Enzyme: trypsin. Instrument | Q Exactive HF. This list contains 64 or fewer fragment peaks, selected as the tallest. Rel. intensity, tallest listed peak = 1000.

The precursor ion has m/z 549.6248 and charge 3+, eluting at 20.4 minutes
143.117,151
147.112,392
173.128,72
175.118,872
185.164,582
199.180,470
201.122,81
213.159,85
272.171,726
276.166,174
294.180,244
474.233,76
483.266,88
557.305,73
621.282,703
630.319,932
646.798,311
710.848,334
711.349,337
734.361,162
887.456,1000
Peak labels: y1+ at 175.118 | y5+ at 621.282 | a2+ at 199.180 | y12++ iso1 at 711.349 | y12++ at 710.848 | y11++ at 646.798 | y2+ at 276.166 | y6+ at 734.361 | y12+++ at 474.233 | b10++ at 557.305
Shortlist:
  LLKDEADKISEETR (prob. 99%)
Mods: none | Elemental formula: C69H119N19O27 | Monoisotopic mass: 1645.8523 Da | Mass error: +0.2 ppm | Share of listed intensity explained: 45% | Backbone bonds with an ion: 7 of 13 | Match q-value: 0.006